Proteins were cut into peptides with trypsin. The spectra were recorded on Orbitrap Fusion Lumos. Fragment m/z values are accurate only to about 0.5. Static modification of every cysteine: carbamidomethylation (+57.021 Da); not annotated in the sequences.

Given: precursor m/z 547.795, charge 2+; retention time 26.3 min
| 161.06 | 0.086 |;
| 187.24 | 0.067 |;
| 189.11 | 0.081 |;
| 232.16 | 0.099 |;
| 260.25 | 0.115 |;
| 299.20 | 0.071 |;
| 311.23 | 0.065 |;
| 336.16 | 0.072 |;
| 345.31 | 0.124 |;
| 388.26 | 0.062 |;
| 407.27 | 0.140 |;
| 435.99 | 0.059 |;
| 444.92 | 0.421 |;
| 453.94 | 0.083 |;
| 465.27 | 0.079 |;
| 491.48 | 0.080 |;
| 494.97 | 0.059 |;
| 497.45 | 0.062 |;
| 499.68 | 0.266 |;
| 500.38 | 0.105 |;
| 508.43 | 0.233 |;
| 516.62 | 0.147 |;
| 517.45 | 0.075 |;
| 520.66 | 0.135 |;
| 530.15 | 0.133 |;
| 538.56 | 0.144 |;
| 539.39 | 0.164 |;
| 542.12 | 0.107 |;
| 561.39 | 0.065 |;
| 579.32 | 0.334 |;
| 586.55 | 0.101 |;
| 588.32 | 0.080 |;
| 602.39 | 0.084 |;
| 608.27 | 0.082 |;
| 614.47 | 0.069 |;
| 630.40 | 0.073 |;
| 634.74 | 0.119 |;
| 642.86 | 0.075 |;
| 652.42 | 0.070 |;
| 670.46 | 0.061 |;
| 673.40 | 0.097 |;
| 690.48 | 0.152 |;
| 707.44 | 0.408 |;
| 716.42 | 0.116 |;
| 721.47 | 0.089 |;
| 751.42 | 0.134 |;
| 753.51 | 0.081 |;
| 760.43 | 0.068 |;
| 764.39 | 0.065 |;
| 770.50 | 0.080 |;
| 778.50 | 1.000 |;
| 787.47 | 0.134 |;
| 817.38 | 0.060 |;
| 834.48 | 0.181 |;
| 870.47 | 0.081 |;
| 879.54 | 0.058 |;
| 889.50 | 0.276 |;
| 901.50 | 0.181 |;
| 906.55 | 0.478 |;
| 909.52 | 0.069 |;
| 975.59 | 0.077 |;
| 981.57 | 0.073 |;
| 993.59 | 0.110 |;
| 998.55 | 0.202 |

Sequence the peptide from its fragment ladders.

The precursor m/z of 547.795 at charge 2+ translates to a neutral mass of 1093.575 Da.

y series, C-terminal end first, starting from the mass of water plus a proton (19.018):
y2 260.25: +241.23 = tentatively K/Q + L/I, order unknown
y3 407.27: +147.02 = F
y4 508.43: +101.16 = T
y5 579.32: +70.89 = A
y6 707.44: +128.12 = K/Q
y7 778.50: +71.06 = A
y8 906.55: +128.05 = K/Q
y9 993.59: +87.04 = S
Going from the last y ion to the whole peptide (MH+): 100.99 = T

b ions, from the N-terminus, starting at a proton (1.007):
b2 189.11: +188.10 = tentatively G + M, or S + T, order unknown
b4 388.26: +199.15 = tentatively A + K/Q, order unknown

The steps fix TS(K/Q)A(K/Q)ATF(241.23 Da), where a mass stands for residues that they leave open.

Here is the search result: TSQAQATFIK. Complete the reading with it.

- IK: calculated 241.179, observed 241.23
The whole peptide comes to 1093.577 Da, against 1093.575 measured.

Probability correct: 0.99
Peaks accounted for: 260.25 is y2, 407.27 is y3, 508.43 is y4, 579.32 is y5, 707.44 is y6, 778.50 is y7, 906.55 is y8, 453.94 is y8 2+, 993.59 is y9, 497.45 is y9 2+, 189.11 is b2, 388.26 is b4, 561.39 is y5-H2O, 760.43 is y7-H2O, 889.50 is y8-NH3, 444.92 is y8-H2O 2+, 975.59 is y9-H2O, 299.20 is b3-H2O, 670.46 is b7-H2O, 817.38 is b8-H2O, 161.06 is a2